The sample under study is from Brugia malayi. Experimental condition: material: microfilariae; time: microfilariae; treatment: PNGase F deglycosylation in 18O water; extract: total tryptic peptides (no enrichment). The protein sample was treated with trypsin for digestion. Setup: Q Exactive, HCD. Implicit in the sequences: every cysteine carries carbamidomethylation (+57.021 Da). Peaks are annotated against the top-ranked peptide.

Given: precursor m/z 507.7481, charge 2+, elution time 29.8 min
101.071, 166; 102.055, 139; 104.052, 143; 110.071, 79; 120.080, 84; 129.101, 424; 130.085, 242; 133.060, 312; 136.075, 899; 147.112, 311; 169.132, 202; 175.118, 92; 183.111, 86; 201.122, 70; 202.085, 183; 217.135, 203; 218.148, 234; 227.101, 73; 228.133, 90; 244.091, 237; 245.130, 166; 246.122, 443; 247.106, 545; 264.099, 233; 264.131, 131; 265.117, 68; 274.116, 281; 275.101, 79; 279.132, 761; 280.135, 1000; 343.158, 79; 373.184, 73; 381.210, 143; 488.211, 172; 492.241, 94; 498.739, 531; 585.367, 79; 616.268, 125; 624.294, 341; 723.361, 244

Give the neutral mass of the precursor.
Neutral mass = 2 × (m/z − 1.00728) = 1013.482 Da.

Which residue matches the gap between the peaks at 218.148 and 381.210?
A difference of 163.062 is observed; it matches tyrosine (Y), residue mass 163.063.

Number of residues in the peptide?
8 residues.

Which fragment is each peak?
136.08 [imm Y], 498.74 [p-H2O++], 129.10 [y1-H2O], 624.29 [y5], 147.11 [y1], 274.12 [b2-H2O], 723.36 [y6], 130.09 [y1-NH3], 244.09 [internal DQ], 218.15 [y2], 488.21 [b4-H2O], 101.07 [a1], 381.21 [y3], 264.13 [a2], 616.27 [b5-H2O], 492.24 [y4-NH3], 275.10 [b2-NH3], 343.16 [internal VDQ], 373.18 [b3-H2O], 201.12 [y2-NH3]

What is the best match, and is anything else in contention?
1. QYVDQYAK | 0.99

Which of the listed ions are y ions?
y1, y2, y3, y5 and y6.

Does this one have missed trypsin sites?
No missed cleavages.

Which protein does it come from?
DNA topoisomerase 2 (Bm5019, A0A0J9XU95), residues 318 to 325.